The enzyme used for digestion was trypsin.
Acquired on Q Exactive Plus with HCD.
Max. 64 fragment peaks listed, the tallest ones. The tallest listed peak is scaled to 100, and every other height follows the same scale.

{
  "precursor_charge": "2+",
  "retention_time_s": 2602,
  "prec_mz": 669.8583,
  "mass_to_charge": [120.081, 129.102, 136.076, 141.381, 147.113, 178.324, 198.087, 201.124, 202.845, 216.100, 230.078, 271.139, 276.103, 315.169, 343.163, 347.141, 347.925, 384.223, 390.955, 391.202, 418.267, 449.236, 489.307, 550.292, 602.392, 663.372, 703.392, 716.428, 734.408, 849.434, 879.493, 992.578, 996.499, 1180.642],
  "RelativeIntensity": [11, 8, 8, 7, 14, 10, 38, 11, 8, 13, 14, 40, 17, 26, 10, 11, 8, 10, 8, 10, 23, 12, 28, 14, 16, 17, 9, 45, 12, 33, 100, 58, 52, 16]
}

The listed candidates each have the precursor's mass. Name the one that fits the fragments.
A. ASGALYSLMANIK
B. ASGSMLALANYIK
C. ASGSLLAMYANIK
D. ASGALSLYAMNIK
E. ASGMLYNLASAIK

Result: E, ASGMLYNLASAIK. Compare the matched b and y ions: 3 for A, 3 for B, 3 for C, 3 for D and 10 for E.

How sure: 0.99
Labelled peaks: 129.102 -> y1-H2O | 136.076 -> immonium Y | 147.113 -> y1 | 198.087 -> b3-H2O | 216.100 -> b3 | 276.103 -> internal SGM | 347.141 -> b4 | 391.202 -> internal LYN | 418.267 -> y4 | 489.307 -> y5 | 602.392 -> y6 | 716.428 -> y7 | 879.493 -> y8 | 992.578 -> y9 | 1180.642 -> y11